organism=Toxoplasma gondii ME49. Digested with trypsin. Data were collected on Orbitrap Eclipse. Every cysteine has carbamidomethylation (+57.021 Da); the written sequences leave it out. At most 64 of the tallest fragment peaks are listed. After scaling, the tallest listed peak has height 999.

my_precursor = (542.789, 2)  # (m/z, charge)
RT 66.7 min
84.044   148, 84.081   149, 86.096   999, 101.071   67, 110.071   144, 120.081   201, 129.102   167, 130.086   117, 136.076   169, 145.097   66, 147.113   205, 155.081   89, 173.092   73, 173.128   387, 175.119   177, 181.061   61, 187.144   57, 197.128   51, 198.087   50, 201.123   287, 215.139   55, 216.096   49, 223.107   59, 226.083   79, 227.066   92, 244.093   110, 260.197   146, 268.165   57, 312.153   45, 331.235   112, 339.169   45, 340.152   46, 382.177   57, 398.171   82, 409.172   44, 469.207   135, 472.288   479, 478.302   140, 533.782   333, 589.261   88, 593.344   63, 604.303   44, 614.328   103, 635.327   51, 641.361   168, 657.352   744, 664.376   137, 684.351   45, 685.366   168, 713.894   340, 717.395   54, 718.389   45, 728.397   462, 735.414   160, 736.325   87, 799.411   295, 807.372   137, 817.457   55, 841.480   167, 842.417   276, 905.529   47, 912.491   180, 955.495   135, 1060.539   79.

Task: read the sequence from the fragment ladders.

With m/z 542.789 and charge 2+, the precursor has a neutral mass of 1083.563 Da.

Reading the y ions from the C-terminus, with water plus a proton (19.018) as the start:
y1 147.113: +128.095 = K
y2 260.197: +113.084 = L/I
y3 331.235: +71.038 = A
y4 478.302: +147.067 = F
y5 641.361: +163.059 = Y
y6 728.397: +87.036 = S
y7 841.480: +113.083 = L/I
From the last y ion to the whole peptide (MH+): 243.09 = a gap that could be D + Q, or E + N, or G + W

From these steps alone: [243.09 Da]LSYFALK. I and L are not distinguished.

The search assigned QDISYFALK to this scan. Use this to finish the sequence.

- QD: calculated 243.086, observed 243.09
Whole peptide: calculated 1083.560 Da, measured 1083.563.

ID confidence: very high, 99%
Ion assignments: y1 +K = 147.113, y2 +L = 260.197, y3 +A = 331.235, y4 +F = 478.302, y5 +Y = 641.361, y6 +S = 728.397, y7 +I = 841.480, b2 +QD = 244.093, y1-H2O = 129.102, y1-NH3 = 130.086, b2-H2O = 226.083, b2-NH3 = 227.066, b3-H2O = 339.169, b3-NH3 = 340.152, b5-H2O = 589.261, b6-H2O = 736.325, b7-H2O = 807.372, a1 = 101.071, a2 = 216.096, prec-H2O++ = 533.782, int. IS-CO = 173.128, int. IS = 201.123, int. YFA = 382.177, int. SYF = 398.171, int. SYFA = 469.207, immonium Q-NH3 = 84.044, immonium K-NH3 = 84.081, immonium L/I = 86.096, immonium F = 120.081, immonium Y = 136.076